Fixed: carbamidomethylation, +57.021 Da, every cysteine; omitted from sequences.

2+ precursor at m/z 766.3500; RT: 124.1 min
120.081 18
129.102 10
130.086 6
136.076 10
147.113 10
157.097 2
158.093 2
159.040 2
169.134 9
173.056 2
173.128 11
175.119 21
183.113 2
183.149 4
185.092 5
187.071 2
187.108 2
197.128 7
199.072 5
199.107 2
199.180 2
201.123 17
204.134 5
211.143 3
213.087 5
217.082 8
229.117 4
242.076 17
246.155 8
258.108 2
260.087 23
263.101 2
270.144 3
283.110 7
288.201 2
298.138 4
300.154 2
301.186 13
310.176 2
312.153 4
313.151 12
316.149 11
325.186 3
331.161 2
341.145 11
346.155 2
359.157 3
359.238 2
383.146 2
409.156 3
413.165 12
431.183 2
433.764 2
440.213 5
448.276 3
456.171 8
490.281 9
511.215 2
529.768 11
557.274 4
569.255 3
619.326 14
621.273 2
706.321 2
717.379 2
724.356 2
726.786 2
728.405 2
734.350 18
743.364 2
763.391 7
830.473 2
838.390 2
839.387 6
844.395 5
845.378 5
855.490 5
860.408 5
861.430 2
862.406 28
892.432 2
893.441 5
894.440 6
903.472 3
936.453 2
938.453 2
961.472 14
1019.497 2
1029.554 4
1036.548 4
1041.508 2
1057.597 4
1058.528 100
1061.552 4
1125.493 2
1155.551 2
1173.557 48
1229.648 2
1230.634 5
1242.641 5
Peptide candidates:
1) [Carbamyl]-DTVDPVQDEMLAR (prob. 0.99)
Modified residues: carbamylation on the N-terminus; Error: -8.5 ppm; Matched intensity: 62%; Source protein: DNA replication licensing factor MCM2 (MCM2, P49736); Location: 665-677; Neutral mass: 1530.685 Da
Peak labels:
ion	m/z
y1-NH3	158.09
b1	159.04
internal PV-CO	169.13
internal TV-CO	173.13
y1	175.12
internal TV-H2O	183.11
internal DP-CO	185.09
internal PV	197.13
internal TV	201.12
internal DP	213.09
b2-H2O	242.08
y2	246.16
b2	260.09
internal TVD-H2O	298.14
internal VDP	312.15
internal TVD	316.15
internal PVQ	325.19
a3	331.16
b3-H2O	341.15
b3	359.16
y3	359.24
internal DPVQ	440.21
b4-H2O	456.17
y4	490.28
y9++	529.77
internal PVQDE	569.26
y5	619.33
y6	734.35
y7-H2O	844.40
y7-NH3	845.38
y7	862.41
y8	961.47
y9-NH3	1041.51
y9	1058.53
y10-H2O	1155.55
y10	1173.56

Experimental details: Organism of origin: Homo sapiens. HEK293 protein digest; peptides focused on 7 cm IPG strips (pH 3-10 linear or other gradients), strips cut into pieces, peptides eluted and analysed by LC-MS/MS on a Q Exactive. Experimental condition: run type: fraction series; strain: HEK293; material: cells; dose: 250 µg peptide; fraction: 01. The peptides come from proteins digested with trypsin. MS2 fragmentation method: HCD.